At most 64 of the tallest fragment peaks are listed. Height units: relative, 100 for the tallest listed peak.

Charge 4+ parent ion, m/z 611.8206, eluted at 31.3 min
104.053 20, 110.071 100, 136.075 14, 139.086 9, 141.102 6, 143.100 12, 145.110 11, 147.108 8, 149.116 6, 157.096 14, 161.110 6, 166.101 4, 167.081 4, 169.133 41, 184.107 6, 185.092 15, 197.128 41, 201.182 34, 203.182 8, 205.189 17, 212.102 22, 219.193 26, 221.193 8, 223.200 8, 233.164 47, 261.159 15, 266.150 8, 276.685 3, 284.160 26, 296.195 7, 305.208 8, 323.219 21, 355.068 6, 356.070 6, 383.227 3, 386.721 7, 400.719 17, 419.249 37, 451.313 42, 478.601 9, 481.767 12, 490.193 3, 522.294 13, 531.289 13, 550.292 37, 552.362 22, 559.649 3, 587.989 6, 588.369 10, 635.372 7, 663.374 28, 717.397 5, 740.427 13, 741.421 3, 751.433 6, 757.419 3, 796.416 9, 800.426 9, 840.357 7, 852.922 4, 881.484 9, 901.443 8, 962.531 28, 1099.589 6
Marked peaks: [(451.313, "y_1"), (588.369, "y_2"), (751.433, "y_3"), (962.531, "y_5"), (481.767, "y_5^2"), (1099.589, "y_6"), (550.292, "y_6^2"), (852.922, "y_11^2"), (901.443, "y_12^2"), (261.159, "b_2"), (740.427, "b_7"), (233.164, "a_2"), (266.150, "SPV-H2O internal"), (284.160, "SPV internal"), (296.195, "PVV internal"), (383.227, "SPVV internal"), (110.071, "imm H"), (136.075, "imm Y"), (305.208, "cleaved tag")]
Peptide matches:
1. FLSPVVPNYDNVHPNYHK[iTRAQ8plex] 0.90
Modified residues: an iTRAQ 8-plex tag on K18 | Chemical formula: C107[13C]7H166N29[15N]O30 | Precursor error: -2.4 ppm | Matched intensity: 41% | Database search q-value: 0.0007 | Observed mass: 2443.253 Da

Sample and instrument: Digestion protease: trypsin. MS/MS acquired on Q Exactive.